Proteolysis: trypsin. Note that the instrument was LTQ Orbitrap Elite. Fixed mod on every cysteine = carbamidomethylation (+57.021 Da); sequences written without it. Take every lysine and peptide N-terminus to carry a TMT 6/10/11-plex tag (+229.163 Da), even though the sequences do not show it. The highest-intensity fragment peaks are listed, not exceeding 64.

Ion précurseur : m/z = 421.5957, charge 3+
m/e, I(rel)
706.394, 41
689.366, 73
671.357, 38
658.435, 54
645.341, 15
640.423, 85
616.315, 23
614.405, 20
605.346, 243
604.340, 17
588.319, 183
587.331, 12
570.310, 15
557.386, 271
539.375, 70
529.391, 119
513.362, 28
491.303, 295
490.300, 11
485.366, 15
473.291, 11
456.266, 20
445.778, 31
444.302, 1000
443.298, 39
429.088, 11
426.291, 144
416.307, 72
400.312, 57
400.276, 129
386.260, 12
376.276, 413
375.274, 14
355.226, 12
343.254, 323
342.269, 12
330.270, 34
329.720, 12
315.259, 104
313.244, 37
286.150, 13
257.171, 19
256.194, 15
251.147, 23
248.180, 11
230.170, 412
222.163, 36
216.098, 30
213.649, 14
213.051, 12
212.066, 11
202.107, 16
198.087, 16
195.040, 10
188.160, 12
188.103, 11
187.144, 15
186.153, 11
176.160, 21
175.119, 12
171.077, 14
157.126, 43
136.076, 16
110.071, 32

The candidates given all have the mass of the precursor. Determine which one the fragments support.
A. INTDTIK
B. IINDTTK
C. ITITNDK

C (ITITNDK).

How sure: 0.99
Identified fragments: 188.103 = int TN-28; 198.087 = int TN-18; 216.098 = int TN; 230.170 = cleaved tag; 315.259 = a1; 343.254 = b1; 376.276 = y1; 416.307 = a2; 426.291 = b2-18; 444.302 = b2; 473.291 = y2-18; 491.303 = y2; 529.391 = a3; 539.375 = b3-18; 557.386 = b3; 587.331 = y3-18; 588.319 = y3-17; 605.346 = y3; 640.423 = b4-18; 658.435 = b4; 689.366 = y4-17; 706.394 = y4